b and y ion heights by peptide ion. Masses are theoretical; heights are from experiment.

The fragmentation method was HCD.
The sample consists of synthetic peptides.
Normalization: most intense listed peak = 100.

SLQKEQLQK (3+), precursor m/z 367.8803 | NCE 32
(147.113 m/z, 100) [y1]
(201.123 m/z, 36) [b2]
(275.171 m/z, 36) [y2]
(329.182 m/z, 5) [b3]
(387.229 m/z, 13) [y6²⁺]
(388.255 m/z, 36) [y3]
(507.801 m/z, 3) [y8²⁺]
(516.314 m/z, 27) [y4]
(645.357 m/z, 62) [y5]
(714.378 m/z, 3) [b6]
(773.452 m/z, 30) [y6]
(901.510 m/z, 2) [y7]

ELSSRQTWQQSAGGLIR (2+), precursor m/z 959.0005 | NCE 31
(175.119 m/z, 100) [y1]
(515.330 m/z, 13) [y5]
(573.299 m/z, 18) [b5]
(673.399 m/z, 19) [y7]
(801.458 m/z, 16) [y8]
(894.479 m/z, 68) [y16²⁺]
(929.516 m/z, 20) [y9]
(1115.596 m/z, 18) [y10]
(1216.643 m/z, 16) [y11]
(1344.702 m/z, 12) [y12]
(1402.671 m/z, 13) [b12]

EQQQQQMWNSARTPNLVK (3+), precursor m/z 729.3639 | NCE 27
(147.113 m/z, 11) [y1]
(246.181 m/z, 3) [y2]
(258.108 m/z, 23) [b2]
(386.167 m/z, 3) [b3]
(449.777 m/z, 7) [y8²⁺]
(493.293 m/z, 13) [y9²⁺]
(514.226 m/z, 4) [b4]
(550.315 m/z, 47) [y10²⁺]
(570.361 m/z, 3) [y5]
(643.354 m/z, 79) [y11²⁺]
(671.409 m/z, 3) [y6]
(708.874 m/z, 84) [y12²⁺]
(772.904 m/z, 94) [y13²⁺]
(836.933 m/z, 100) [y14²⁺]
(900.962 m/z, 71) [y15²⁺]
(964.992 m/z, 61) [y16²⁺]
(1029.021 m/z, 4) [y17²⁺]

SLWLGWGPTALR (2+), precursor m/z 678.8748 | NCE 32
(175.119 m/z, 4) [y1]
(201.123 m/z, 9) [b2]
(288.203 m/z, 2) [y2]
(359.240 m/z, 1) [y3]
(387.203 m/z, 27) [b3]
(400.724 m/z, 1) [y7²⁺]
(460.288 m/z, 1) [y4]
(500.287 m/z, 5) [b4]
(557.341 m/z, 14) [y5]
(578.817 m/z, 1) [y10²⁺]
(614.362 m/z, 43) [y6]
(743.388 m/z, 2) [b6]
(800.441 m/z, 26) [y7]
(857.463 m/z, 100) [y8]
(970.547 m/z, 41) [y9]
(1156.626 m/z, 10) [y10]

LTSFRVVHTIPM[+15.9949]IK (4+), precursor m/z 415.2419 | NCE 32
(147.113 m/z, 32) [y1]
(215.139 m/z, 11) [b2]
(252.646 m/z, 4) [y4²⁺]
(260.197 m/z, 19) [y2]
(428.241 m/z, 4) [y7²⁺]
(470.772 m/z, 13) [b8²⁺]
(481.943 m/z, 5) [y12³⁺]
(504.285 m/z, 100) [y4]
(515.625 m/z, 14) [y13³⁺]
(521.296 m/z, 17) [b9²⁺]
(605.341 m/z, 2) [b5]
(617.369 m/z, 12) [y5]
(678.895 m/z, 7) [y11²⁺]
(704.409 m/z, 3) [b6]
(718.417 m/z, 13) [y6]
(722.411 m/z, 4) [y12²⁺]
(803.477 m/z, 12) [b7]
(855.476 m/z, 3) [y7]
(940.536 m/z, 4) [b8]
(1041.584 m/z, 5) [b9]

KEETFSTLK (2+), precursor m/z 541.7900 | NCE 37
(147.113 m/z, 100) [y1]
(258.145 m/z, 20) [b2]
(260.197 m/z, 37) [y2]
(361.245 m/z, 22) [y3]
(448.277 m/z, 25) [y4]
(488.235 m/z, 10) [b4]
(595.345 m/z, 11) [y5]
(696.393 m/z, 29) [y6]
(722.336 m/z, 8) [b6]
(823.383 m/z, 17) [b7]
(825.435 m/z, 39) [y7]
(936.467 m/z, 17) [b8]
(954.478 m/z, 55) [y8]